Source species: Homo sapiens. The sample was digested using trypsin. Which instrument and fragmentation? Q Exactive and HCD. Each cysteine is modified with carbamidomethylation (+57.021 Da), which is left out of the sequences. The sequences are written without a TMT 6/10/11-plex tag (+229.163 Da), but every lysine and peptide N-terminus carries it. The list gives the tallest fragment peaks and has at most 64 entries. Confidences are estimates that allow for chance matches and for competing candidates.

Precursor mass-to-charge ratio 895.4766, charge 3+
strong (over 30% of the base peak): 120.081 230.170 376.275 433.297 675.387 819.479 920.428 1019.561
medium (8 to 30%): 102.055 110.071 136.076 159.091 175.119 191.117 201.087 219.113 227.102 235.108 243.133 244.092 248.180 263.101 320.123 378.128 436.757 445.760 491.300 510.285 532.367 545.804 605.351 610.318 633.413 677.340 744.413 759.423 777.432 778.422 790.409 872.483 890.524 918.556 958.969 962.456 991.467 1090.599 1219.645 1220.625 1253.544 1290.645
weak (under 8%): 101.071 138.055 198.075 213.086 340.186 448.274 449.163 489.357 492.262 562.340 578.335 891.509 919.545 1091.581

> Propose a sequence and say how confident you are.
  DFIATLEAEAFDDVVGETVGK, probability 0.99

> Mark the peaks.
- 120.081: Imm-F
- 433.297: y2
- 376.275: y1
- 230.170: intact tag
- 819.479: y6
- 1019.561: b7
- 777.432: b5
- 102.055: Imm-E
- 633.413: y4
- 918.556: y7
- 532.367: y3
- 1219.645: b9
- 605.351: b3
- 759.423: b5-H2O
- 890.524: b6
- 1090.599: b8
- 201.087: internal EA
- 243.133: internal LE
- 378.128: internal FDD
- 191.117: internal AF-CO
- 235.108: internal FD-CO
- 263.101: internal FD
- 219.113: internal AF
- 492.262: b2

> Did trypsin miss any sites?
No site was missed.